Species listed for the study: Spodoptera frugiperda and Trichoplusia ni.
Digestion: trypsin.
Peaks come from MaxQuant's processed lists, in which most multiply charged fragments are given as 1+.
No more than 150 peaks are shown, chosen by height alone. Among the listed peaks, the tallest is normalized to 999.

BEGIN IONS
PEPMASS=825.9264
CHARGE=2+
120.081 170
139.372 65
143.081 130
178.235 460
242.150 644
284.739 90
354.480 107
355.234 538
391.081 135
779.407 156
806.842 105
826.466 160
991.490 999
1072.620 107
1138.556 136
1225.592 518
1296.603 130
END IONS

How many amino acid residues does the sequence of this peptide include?
It contains 15 residues.

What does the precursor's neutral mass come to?
The value is 1649.838 Da, the product of (m/z − 1.00728) and 2.

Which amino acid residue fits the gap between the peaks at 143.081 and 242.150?
The spacing comes out at 99.069. That corresponds to valine (V), residue mass 99.068.

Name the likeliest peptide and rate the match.
(+43.01)-VVLASFPDLESGFAR, probability 85%

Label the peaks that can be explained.
120.081 [imm. F] | 143.081 [b1] | 242.150 [b2] | 355.234 [b3] | 779.407 [y7] | 991.490 [y9] | 1138.556 [y10] | 1225.592 [y11]